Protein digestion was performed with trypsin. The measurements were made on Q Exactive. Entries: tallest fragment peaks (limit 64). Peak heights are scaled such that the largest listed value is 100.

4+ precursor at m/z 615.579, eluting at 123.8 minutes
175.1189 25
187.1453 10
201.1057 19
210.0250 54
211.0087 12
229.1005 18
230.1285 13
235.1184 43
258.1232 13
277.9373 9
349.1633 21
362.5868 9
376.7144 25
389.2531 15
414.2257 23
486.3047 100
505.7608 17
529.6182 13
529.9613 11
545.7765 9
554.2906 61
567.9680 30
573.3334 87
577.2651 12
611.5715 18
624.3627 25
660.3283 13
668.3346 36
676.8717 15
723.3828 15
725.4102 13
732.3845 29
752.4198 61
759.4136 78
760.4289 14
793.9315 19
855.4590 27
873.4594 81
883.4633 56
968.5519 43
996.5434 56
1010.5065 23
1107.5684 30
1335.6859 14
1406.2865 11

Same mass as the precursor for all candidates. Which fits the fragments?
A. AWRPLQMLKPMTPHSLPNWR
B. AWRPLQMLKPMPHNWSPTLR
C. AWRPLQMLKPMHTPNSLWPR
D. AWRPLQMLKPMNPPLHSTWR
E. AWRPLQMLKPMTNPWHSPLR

Which one? B, AWRPLQMLKPMPHNWSPTLR. Matches (b and y ions) = 14 for A, 24 for B, 14 for C, 14 for D and 14 for E.

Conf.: almost certain
Matched peaks: y(1) (175.1189) | internal-PM-CO (201.1057) | internal-PM (229.1005) | a(2) (230.1285) | internal-PH (235.1184) | b(2) (258.1232) | internal-PHN (349.1633) | b(6)^2 (376.7144) | y(3) (389.2531) | b(3) (414.2257) | y(4) (486.3047) | y(8)^2 (505.7608) | b(13)^3 (529.6182) | y(9)-NH3^2 (545.7765) | y(9)^2 (554.2906) | y(5) (573.3334) | b(5) (624.3627) | y(11)^2 (668.3346) | b(11)^2 (676.8717) | y(12)-H2O^2 (723.3828) | b(12)^2 (725.4102) | y(12)^2 (732.3845) | b(6) (752.4198) | y(6) (759.4136) | b(13)^2 (793.9315) | y(7)-H2O (855.4590) | y(7) (873.4594) | b(7) (883.4633) | a(8) (968.5519) | b(8) (996.5434) | y(8) (1010.5065) | y(9) (1107.5684) | y(11) (1335.6859)